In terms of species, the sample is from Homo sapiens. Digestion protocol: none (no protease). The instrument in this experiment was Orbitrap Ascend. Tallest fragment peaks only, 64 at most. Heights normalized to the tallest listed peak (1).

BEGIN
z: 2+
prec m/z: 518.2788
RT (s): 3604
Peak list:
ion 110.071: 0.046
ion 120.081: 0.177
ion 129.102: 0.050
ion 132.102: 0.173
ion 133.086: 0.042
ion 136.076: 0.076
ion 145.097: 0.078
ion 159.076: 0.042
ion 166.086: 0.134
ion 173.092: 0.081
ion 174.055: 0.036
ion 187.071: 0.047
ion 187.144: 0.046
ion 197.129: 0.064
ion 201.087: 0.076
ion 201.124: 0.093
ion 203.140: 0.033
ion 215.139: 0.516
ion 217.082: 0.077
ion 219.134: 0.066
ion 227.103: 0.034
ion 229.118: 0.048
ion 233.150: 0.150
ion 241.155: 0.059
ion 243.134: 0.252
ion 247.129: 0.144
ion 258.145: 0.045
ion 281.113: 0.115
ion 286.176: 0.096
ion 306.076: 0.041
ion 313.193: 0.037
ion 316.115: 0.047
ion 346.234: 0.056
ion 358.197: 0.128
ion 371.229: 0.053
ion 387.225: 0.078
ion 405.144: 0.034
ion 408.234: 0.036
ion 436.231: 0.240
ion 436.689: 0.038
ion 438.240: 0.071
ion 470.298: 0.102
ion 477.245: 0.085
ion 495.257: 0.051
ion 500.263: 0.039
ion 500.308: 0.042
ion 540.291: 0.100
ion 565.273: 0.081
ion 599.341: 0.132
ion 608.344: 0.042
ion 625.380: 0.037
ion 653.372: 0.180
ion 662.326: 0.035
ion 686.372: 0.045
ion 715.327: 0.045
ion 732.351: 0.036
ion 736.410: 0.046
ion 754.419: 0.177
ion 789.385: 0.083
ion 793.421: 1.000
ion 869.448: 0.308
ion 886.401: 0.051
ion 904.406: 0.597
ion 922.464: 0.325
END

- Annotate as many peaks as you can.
  y1 132.102 | y3 358.197 | y4 495.257 | y5 608.344 | y7 793.421 | y8 922.464 | b2 243.134 | y4-H2O 477.245 | a2 215.139 | GQIH internal 436.231 | Imm-H 110.071

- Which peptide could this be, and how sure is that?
  LEGQIHPEL
Reliability: 0.99

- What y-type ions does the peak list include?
  y1, y3, y4, y5, y7 and y8.

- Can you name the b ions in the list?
  b2.